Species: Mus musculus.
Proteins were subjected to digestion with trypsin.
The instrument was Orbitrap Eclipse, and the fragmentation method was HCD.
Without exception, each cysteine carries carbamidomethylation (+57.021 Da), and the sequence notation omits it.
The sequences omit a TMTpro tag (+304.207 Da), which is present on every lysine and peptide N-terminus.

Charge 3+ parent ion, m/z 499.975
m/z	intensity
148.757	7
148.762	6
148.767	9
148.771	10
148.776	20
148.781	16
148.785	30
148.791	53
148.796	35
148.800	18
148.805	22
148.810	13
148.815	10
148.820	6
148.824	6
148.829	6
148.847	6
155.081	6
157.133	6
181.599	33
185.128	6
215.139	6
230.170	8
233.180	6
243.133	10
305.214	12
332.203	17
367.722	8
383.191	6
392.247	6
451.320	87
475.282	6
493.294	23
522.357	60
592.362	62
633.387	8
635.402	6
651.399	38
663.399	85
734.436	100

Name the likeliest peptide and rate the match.
STVAALEAK (prob. 0.99)

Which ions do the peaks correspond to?
  451.320 y1
  522.357 y2
  651.399 y3
  392.247 b1
  493.294 b2
  592.362 b3
  663.399 b4
  734.436 b5
  633.387 y3-H2O
  475.282 b2-H2O
  635.402 a4
  157.133 internal AL-CO
  185.128 internal AL
  215.139 internal LE-CO
  243.133 internal LE
  305.214 tag ion

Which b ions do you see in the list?
b1, b2, b3, b4 and b5.